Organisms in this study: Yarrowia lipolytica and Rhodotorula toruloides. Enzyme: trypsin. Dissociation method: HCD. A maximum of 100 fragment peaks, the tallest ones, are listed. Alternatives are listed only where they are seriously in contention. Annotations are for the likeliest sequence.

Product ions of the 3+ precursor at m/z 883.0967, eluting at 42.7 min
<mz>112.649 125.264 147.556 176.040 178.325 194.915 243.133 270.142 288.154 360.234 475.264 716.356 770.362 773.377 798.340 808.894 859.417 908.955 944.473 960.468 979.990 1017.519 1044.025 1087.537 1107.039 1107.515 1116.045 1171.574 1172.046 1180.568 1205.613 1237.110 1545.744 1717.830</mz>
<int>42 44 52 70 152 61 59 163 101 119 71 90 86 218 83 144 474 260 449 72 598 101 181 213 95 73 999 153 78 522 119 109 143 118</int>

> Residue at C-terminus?
Lysine, written K.

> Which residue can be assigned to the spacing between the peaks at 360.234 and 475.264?
A difference of 115.030 is observed; it matches aspartate (D), residue mass 115.027.

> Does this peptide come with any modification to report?
No.

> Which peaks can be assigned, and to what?
y3 +GRK	360.234
y4 +D	475.264
y12	1205.613
y14 2+ +PE	716.356
y16 +GG	1545.744
y16 2+	773.377
y17 2+ +A	808.894
y18 +T	1717.830
y18 2+	859.417
y19 2+ +V	908.955
y20 2+ +A	944.473
y21 2+ +A	979.990
y22 2+ +Q	1044.025
y23 2+ +S	1087.537
y24 2+ +G	1116.045
y25 2+ +E	1180.568
y26 2+ +I	1237.110
b3 +SSI	288.154
y24-H2O 2+	1107.039
y25-NH3 2+	1172.046
b3-H2O	270.142
int. IE	243.133

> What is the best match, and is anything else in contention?
SSIEGSQAAVTAGGPESTGSGVEIDGRK (0.99)